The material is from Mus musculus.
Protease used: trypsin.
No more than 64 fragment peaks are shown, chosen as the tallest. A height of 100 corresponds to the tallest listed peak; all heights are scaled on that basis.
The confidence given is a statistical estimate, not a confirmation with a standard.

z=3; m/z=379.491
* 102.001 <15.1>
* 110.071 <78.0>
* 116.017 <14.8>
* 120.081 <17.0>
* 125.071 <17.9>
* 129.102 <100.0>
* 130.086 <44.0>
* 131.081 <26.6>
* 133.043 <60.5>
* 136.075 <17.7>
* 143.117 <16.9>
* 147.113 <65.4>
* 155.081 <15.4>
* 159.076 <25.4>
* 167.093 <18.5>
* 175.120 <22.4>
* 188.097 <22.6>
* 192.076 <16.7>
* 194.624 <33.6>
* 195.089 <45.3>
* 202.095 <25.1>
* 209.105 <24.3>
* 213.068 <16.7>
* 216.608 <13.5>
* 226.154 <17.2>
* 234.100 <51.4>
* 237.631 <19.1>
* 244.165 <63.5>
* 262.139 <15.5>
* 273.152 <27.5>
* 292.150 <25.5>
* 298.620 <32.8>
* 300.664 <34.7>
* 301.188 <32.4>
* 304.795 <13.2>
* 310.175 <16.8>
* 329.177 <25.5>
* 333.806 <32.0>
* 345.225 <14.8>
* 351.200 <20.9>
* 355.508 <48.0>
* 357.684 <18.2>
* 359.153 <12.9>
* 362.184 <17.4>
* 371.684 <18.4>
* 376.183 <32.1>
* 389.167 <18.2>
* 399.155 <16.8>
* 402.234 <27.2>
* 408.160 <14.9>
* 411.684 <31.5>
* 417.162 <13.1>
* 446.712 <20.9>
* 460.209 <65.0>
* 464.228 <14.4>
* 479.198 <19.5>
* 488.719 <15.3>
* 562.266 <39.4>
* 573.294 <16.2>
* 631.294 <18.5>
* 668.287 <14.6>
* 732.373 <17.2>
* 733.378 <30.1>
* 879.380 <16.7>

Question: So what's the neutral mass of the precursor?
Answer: It comes to 1135.451 Da, via (m/z − 1.00728) × 3.

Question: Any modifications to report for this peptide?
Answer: Yes, this peptide carries carbamidomethylation on C1 and carbamidomethylation on C4.

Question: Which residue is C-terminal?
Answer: Lysine [K].

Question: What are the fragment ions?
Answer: y1 = 147.11, y2 = 310.18, y7 = 879.38, y8²⁺ = 488.72, y1-H2O = 129.10, y1-NH3 = 130.09, a1 = 133.04, imm(H) = 110.07, imm(Y) = 136.08

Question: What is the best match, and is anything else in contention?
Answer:
* C[+57.0215]PNC[+57.0215]GTHYK: confident
Probable co-eluting peptide: AHGHGIC[+57.0215]TGPK [z=3] - b2 = 209.11, y2 = 244.17, y3 = 301.19, y4 = 402.23, y5 = 562.27, y7 = 732.37